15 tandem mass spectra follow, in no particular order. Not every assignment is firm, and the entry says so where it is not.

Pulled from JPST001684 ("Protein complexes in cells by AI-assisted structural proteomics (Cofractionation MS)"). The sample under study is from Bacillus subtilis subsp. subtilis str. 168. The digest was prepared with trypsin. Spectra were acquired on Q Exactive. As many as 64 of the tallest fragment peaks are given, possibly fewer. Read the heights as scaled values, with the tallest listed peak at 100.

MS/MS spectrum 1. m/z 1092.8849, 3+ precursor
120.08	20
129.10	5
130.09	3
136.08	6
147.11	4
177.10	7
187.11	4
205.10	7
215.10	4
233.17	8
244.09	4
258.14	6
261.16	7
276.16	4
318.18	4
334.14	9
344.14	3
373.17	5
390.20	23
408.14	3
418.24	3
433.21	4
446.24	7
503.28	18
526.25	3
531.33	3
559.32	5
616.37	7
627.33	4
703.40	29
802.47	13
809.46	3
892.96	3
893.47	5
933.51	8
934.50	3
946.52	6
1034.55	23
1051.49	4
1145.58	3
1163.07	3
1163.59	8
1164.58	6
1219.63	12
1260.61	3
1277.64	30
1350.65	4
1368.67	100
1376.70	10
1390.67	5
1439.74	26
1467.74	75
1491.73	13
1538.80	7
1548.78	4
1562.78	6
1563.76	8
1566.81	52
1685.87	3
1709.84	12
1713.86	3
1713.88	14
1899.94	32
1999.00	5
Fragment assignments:
120.08	imm. F
129.10	y1-H2O
130.09	y1-NH3
136.08	imm. Y
147.11	y1
177.10	a2
187.11	int VS
205.10	b2
215.10	int DV
233.17	int FI-CO
244.09	int NE
258.14	y2-H2O
261.16	int FI
276.16	y2
318.18	b3
334.14	int FAD
373.17	y3-NH3
390.20	y3
418.24	a5
433.21	int VFAD
446.24	b5
503.28	y4
531.33	a6
559.32	b6
616.37	y5
627.33	b12²⁺
703.40	y6
802.47	y7
809.46	b8
892.96	b17²⁺
893.47	b17²⁺ 13C
933.51	y8
946.52	b9
1034.55	y9
1145.58	y10-H2O
1163.07	b22-H2O²⁺
1163.59	y10
1260.61	y11-NH3
1277.64	y11
1350.65	b13-H2O
1368.67	b13
1376.70	y12
1439.74	a14
1467.74	b14
1491.73	y13
1538.80	a15
1548.78	b15-H2O
1562.78	y14
1566.81	b15
1685.87	a16
1709.84	y15
1713.88	b16
1899.94	b18
1999.00	b19
Hits:
1. GFIGALLHHSGYDVVFADVNETMVSLLNEK at M+1 (confidence 99%)
Calculated monoisotopic mass: 3274.6332 Da
Residues whose order the peaks leave open: G1-F2, G4-A5, L7-H8, S10-Y12

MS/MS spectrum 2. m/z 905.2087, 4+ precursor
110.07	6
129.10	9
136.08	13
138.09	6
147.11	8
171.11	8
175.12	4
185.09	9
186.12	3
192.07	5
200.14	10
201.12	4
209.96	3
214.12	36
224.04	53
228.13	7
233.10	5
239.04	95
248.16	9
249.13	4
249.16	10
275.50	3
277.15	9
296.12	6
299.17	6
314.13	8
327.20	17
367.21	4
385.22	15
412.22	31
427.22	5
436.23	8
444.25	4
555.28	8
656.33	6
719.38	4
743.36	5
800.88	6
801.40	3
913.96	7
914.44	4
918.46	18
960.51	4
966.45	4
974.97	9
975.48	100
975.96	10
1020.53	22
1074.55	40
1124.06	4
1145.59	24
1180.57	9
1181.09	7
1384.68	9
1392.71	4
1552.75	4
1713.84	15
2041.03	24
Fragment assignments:
110.07	imm. H
129.10	y1-H2O
136.08	imm. Y
147.11	y1
185.09	b2
228.13	int AVG
248.16	y2
296.12	b3-H2O
299.17	int NLA
314.13	b3
327.20	int NVI
367.21	y3-H2O
385.22	y3
412.22	int PTVN
427.22	b4
555.28	b5
656.33	b6
743.36	b7
918.46	y7
966.45	b21-NH3²⁺
974.97	b21²⁺
975.48	y8
1074.55	y9
1145.59	y10
1180.57	b25²⁺
Hits:
1. PSELQTSGGGSDANVIAGHGIPTVNLAVGYEQIHTK (confidence 90%)
Calculated monoisotopic mass: 3616.8122 Da
Precursor error: -1.8 ppm
Residues whose order the peaks leave open: P1-S2, G8-I21, P22-N25, Y30-I33

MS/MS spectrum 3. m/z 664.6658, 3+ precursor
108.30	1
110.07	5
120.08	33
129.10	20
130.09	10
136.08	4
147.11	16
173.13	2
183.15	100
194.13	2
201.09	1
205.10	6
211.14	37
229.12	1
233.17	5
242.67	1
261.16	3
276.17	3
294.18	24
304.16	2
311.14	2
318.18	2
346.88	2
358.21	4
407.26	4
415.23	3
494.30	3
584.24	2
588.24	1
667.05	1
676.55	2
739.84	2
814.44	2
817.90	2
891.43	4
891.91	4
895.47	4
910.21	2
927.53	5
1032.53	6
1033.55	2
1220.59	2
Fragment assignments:
110.07	imm. H
120.08	imm. F
129.10	y1-H2O
130.09	y1-NH3
147.11	y1
183.15	a2
205.10	int FG
211.14	b2
233.17	int LF-CO
261.16	int LF
276.17	y2-H2O
294.18	y2
304.16	int FGV
318.18	int LFG
358.21	b3
407.26	y3
415.23	b4
494.30	y4
739.84	y13²⁺
817.90	y15²⁺
891.43	y16²⁺
895.47	y7
1032.53	y8
1220.59	y10
Hits:
1. PLFGVNGSGMHC[+71.0371]NLSLFK (confidence 90%)

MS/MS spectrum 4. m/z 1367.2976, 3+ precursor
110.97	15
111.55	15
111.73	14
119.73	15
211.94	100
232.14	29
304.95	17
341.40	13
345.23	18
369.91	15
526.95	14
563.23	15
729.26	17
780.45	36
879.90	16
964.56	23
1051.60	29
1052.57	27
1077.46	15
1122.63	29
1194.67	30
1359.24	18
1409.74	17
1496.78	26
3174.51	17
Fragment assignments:
232.14	y2
345.23	y3
563.23	b5
780.45	y7
964.56	y9
1051.60	y10
1077.46	b9
1122.63	y11
1409.74	y14
1496.78	y15
Hits:
1. DSFNVVDHYTYSIC[+71.0371]GDGDLMEGISSEAASLAGHLQLGR at M+1 (confidence 90%)

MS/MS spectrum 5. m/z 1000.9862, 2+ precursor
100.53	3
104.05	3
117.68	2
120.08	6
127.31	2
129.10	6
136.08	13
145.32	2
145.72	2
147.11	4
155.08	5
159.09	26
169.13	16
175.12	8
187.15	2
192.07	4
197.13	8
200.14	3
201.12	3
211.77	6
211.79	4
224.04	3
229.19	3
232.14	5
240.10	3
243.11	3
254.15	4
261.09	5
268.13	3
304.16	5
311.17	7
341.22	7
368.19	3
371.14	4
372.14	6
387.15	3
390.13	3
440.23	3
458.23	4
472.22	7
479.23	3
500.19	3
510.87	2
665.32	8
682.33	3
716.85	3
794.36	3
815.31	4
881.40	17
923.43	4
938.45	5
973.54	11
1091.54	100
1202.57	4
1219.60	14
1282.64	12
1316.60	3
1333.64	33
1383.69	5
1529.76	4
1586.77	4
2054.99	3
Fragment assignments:
120.08	imm. F
155.08	int GP
159.09	imm. W
169.13	int PV-CO
175.12	y1
197.13	int PV
201.12	a2
243.11	int NQ
254.15	int GPV
304.16	y2
311.17	int PVN
440.23	int WGPV
472.22	b4
665.32	y5
794.36	y6
881.40	y7
1091.54	y9
1202.57	y10-NH3
1219.60	y10
1333.64	y11
1529.76	y13
1586.77	y14
Hits:
1. IDWGPVNQPISEE[Methyl]AFER (confidence 80%)

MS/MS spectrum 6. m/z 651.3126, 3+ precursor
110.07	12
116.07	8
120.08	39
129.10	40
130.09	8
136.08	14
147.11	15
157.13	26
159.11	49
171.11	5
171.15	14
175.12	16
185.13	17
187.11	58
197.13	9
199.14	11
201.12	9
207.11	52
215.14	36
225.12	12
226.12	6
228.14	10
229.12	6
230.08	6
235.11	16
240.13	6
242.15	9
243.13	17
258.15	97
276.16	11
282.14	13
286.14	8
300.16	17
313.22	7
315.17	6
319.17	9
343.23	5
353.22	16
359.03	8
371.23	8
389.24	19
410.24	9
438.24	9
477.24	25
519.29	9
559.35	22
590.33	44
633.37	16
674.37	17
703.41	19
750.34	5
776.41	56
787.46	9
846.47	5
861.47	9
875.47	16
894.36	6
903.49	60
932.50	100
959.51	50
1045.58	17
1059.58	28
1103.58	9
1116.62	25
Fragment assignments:
120.08	imm. F
129.10	y1-H2O
130.09	y1-NH3
147.11	y1
207.11	a2
235.11	b2
258.15	y2-H2O
276.16	y2
286.14	int GDL
371.23	y3-H2O
389.24	y3
559.35	y5
674.37	y6
787.46	y7
894.36	b9
959.51	y9
Hits:
1. SFNDTTGNGVGDLN[Deamidated]GIIEK (confidence 99%)
Calculated monoisotopic mass: 1950.9171 Da
Precursor error: -0.6 ppm
Residues whose order the peaks leave open: S1-F2, N3-G9, G11-D12, G15-I16

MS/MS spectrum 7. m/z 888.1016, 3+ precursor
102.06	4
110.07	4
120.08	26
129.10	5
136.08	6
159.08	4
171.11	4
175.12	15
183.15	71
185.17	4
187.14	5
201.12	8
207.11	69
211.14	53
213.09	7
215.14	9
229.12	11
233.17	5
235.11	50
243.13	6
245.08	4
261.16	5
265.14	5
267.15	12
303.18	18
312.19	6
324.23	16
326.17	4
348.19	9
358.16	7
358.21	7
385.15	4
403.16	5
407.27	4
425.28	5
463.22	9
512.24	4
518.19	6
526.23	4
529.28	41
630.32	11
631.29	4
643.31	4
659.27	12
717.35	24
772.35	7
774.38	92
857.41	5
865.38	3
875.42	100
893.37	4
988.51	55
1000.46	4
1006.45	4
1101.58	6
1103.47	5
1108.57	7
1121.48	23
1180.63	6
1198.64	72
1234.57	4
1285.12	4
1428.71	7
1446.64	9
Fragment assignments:
102.06	imm. E
120.08	imm. F
159.08	int TG
175.12	y1
183.15	int PI-CO
187.14	int LT-CO
201.12	int LD-CO
207.11	a2
211.14	int PI
215.14	int LT
229.12	int LD
233.17	int FL-CO
235.11	b2
243.13	int IE
245.08	int DE
261.16	int FL
265.14	y5²⁺
303.18	y3
312.19	int TPI
324.23	int PIL
348.19	b3
358.16	int LDE
425.28	int TPIL
463.22	b4
529.28	y5
630.32	y6
717.35	y7
774.38	y8
857.41	y9-H2O
865.38	a8
875.42	y9
893.37	b8
988.51	y10
1006.45	b9
1101.58	y11
1103.47	b10-H2O
1121.48	b10
1180.63	y12-H2O
1198.64	y12
1234.57	b11
1446.64	b13-H2O
Hits:
1. SFLDEN[Ammonia-loss]GFLDIETPILTGSTPEGAR (confidence 70%)

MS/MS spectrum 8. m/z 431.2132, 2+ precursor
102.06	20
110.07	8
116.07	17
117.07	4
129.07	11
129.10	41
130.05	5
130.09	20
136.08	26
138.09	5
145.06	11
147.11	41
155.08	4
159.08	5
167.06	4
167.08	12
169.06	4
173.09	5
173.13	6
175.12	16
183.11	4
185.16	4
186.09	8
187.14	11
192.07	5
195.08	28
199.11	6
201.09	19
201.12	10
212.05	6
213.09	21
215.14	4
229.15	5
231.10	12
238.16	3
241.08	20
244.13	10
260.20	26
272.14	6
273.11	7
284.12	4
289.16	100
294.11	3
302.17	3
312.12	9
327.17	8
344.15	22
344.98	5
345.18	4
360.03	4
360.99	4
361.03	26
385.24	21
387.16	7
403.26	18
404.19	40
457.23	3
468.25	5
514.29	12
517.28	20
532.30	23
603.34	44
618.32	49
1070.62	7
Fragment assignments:
102.06	a1
129.10	y1-H2O
130.09	y1-NH3
147.11	y1
231.10	a2
241.08	b2-H2O
260.20	y2
302.17	y5²⁺
312.12	b3-H2O
344.15	int AEE[Methyl]
385.24	y3-H2O
403.26	y3
457.23	int AEE[Methyl]L
514.29	y4-H2O
532.30	y4
603.34	y5
Hits:
1. EEAEE[Methyl]LK (confidence 90%)
Calculated monoisotopic mass: 860.4127 Da
Precursor error: -1.0 ppm
Residues whose order the peaks leave open: none

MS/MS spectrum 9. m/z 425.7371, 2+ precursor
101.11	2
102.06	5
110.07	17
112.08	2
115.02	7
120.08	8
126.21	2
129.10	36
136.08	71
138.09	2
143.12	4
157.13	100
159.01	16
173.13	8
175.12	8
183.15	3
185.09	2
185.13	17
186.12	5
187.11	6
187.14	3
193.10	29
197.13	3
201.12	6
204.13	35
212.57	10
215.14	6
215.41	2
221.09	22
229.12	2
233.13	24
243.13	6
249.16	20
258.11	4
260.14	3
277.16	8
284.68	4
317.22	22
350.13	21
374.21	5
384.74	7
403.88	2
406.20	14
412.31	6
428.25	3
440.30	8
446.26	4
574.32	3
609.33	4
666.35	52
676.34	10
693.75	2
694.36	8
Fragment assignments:
101.11	imm. K
129.10	y1-H2O
136.08	imm. Y
157.13	a2
185.13	b2
186.12	y2-H2O
187.11	y2-NH3
193.10	int GY-CO
204.13	y2
215.14	int E[Methyl]V-CO
221.09	int GY
243.13	int E[Methyl]V
406.20	int YE[Methyl]V
428.25	y4-H2O
446.26	y4
609.33	y5
666.35	y6
Hits:
1. ALGYE[Methyl]VGK (confidence 40%)

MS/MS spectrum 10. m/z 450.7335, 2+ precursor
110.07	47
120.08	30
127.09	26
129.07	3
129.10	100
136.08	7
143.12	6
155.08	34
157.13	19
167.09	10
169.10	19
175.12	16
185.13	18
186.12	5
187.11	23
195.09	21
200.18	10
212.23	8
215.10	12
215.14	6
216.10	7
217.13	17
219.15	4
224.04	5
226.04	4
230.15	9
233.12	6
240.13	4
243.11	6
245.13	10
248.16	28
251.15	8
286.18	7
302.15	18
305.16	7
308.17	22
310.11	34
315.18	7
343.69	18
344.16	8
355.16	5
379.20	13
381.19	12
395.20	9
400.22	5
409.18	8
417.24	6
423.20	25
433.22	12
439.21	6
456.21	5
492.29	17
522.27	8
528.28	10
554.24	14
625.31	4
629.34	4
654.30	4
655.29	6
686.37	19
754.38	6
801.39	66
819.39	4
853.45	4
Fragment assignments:
110.07	imm. H
129.10	y1-H2O
187.11	a2
215.10	b2
230.15	y2-H2O
248.16	y2
308.17	int GHL
310.11	int DGH
315.18	y5²⁺
343.69	y6²⁺
379.20	y3
381.19	a4
409.18	b4
423.20	int DGHL
439.21	int GHLM
492.29	y4
522.27	b5
629.34	y5
686.37	y6
801.39	y7
Hits:
1. VDGHLMTK (confidence 99%)
Calculated monoisotopic mass: 899.4535 Da
Precursor error: -1.2 ppm
Residues whose order the peaks leave open: T7-K8

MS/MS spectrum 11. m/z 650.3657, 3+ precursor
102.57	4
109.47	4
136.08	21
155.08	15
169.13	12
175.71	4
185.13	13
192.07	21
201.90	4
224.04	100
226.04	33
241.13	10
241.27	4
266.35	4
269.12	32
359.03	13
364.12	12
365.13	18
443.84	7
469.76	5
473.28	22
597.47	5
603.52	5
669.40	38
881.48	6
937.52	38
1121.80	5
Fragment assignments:
185.13	b2
269.12	int PGN
473.28	y5
669.40	y7
881.48	b9-H2O
937.52	y10
Hits:
1. LAGQTIDVTLPGNPVAVGGR[Methyl] (confidence 35%)

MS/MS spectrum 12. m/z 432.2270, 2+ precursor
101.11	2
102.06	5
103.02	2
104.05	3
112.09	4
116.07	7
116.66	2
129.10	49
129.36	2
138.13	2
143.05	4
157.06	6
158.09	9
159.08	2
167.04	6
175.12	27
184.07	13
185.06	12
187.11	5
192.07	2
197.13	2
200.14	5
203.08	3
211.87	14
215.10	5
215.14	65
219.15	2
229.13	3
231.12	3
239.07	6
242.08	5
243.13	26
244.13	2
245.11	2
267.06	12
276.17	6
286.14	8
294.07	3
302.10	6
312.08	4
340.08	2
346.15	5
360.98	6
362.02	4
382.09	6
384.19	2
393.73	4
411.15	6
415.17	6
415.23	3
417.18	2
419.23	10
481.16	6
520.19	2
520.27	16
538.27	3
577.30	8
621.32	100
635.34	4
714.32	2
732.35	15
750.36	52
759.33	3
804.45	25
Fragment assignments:
102.06	imm. E
112.09	imm. R-NH3
158.09	y1-NH3
175.12	y1
215.14	a2
243.13	b2
245.11	int TE[Methyl]
276.17	y2
419.23	y3
520.27	y4
621.32	y5
732.35	y6-H2O
750.36	y6
Hits:
1. IETTE[Methyl]TR (confidence 90%)
Calculated monoisotopic mass: 862.4396 Da
Precursor error: -0.2 ppm
Residues whose order the peaks leave open: none

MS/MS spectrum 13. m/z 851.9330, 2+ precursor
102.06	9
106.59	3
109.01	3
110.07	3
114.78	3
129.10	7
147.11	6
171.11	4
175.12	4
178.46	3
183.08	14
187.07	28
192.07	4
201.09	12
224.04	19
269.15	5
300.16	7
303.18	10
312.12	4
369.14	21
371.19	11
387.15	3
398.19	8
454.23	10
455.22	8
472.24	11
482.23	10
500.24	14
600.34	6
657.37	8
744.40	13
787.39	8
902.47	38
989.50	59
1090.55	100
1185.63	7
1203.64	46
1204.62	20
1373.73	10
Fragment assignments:
102.06	a1
171.11	int GL
183.08	b2-H2O
187.07	int EG
201.09	b2
300.16	int EGL
303.18	y2
312.12	b3-H2O
369.14	b4-H2O
371.19	int AEGL
387.15	b4
472.24	a5
482.23	b5-H2O
500.24	b5
600.34	y5
657.37	y6
744.40	y7
902.47	y9
989.50	y10
1090.55	y11
1185.63	y12-H2O
1203.64	y12
1373.73	y14
Hits:
1. EAEGLLTSGTSGPSINR[Methyl] (confidence 65%)

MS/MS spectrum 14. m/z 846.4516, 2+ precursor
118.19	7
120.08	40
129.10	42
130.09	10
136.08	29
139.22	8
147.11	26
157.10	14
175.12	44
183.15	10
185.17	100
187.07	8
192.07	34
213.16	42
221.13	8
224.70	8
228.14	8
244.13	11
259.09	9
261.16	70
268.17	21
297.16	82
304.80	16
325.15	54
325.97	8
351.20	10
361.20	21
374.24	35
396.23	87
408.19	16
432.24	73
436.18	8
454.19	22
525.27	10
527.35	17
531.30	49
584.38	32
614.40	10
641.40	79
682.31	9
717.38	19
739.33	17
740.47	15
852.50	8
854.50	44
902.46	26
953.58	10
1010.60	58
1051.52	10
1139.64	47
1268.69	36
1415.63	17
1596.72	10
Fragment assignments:
129.10	a2
130.09	y1-NH3
147.11	y1
157.10	b2
244.13	y2-NH3
261.16	y2
268.17	int GPI
325.15	int GN[Ammonia-loss]GL
374.24	y3
584.38	y5
641.40	y6
682.31	b7
739.33	b8
740.47	y7
854.50	y8
953.58	y9
1010.60	y10
1051.52	b11
1139.64	y11
1268.69	y12
Hits:
1. VGN[Ammonia-loss]GLEEGVNVGPIINK (confidence 70%)

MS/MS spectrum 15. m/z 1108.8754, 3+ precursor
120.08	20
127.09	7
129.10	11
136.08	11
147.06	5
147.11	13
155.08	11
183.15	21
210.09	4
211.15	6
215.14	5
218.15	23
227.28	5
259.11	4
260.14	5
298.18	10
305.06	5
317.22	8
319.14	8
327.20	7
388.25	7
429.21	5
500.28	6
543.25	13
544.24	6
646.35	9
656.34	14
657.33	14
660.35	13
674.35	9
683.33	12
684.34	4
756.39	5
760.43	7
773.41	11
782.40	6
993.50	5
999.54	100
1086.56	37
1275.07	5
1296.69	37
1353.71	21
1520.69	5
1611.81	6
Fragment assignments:
120.08	imm. F
127.09	int GP-CO
129.10	y1-H2O
136.08	imm. Y
147.11	y1
155.08	int GP
215.14	a2
218.15	y2
298.18	int PLS
317.22	y3
319.14	int GFN
327.20	int NLV
388.25	y4
429.21	b4-H2O
500.28	y9²⁺
543.25	b5-H2O
544.24	b5-NH3
646.35	a6
656.34	b6-H2O
657.33	b6-NH3
660.35	y6
674.35	b6
756.39	b7-NH3
773.41	b7
993.50	b9
999.54	y9
1086.56	y10
1296.69	y12
1353.71	y13
1611.81	y16
Hits:
1. ELGFNLVGYGC[+71.0371]TTC[+71.0371]IGNSGPLSPEIE[+14.0157]EAVAK (confidence 20%)
2. ELGFNLVGYGC[+71.0371]TTC[+71.0371]IGNSGPLSPEIEE[+14.0157]AVAK (confidence 20%)